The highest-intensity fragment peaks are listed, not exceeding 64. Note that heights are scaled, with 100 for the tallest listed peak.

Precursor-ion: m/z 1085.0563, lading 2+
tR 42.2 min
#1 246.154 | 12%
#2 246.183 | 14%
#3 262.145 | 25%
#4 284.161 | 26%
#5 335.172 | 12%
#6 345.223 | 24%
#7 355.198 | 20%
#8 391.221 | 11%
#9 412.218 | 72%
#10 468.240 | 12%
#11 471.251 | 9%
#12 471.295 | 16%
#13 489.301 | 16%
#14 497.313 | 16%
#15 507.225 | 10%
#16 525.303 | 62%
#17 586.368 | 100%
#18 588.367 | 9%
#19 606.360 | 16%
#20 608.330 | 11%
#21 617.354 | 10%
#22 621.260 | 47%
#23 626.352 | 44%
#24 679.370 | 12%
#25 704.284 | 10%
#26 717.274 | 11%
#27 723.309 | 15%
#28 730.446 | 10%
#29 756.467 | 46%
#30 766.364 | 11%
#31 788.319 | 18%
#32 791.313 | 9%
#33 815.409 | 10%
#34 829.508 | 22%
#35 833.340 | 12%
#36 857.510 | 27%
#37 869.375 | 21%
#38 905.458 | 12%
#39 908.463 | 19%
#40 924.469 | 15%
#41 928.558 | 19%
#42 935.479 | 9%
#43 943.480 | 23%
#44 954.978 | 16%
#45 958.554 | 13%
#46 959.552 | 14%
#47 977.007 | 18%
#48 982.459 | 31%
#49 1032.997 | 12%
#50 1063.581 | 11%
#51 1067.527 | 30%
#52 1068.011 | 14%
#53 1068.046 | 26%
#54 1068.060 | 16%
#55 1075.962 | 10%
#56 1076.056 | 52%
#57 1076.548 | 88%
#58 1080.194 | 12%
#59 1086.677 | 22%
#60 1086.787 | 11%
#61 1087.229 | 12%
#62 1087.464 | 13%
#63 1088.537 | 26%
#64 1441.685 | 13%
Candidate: ESQFETFITQEVIQKVDK
Estimated probability: 0.99
Modified residues: none
Formula: C97H153N23O33
Calculated monoisotopic mass: 2168.1001 Da
Precursor mass error: -1.0 ppm
Intensity explained: 27%
Bonds covered: 9 of 17
Precursor neutral mass: 2168.098 Da
Peak labels:
471.25 internal QKVD
471.30 y4-H2O
489.30 y4
617.35 y5
621.26 b5
704.28 b6-H2O
730.45 y6
829.51 y7
869.38 b7
958.55 y8
959.55 y8 13C
977.01 y16(2+)
982.46 b8
1076.06 p-H2O(2+)
1076.55 p-NH3(2+)

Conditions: The sample derives from Flavobacterium sp. F52. Sample conditions: material: whole cells; medium: minimal A medium with glucose. Proteins were digested with trypsin. The measurements were made on Orbitrap Fusion.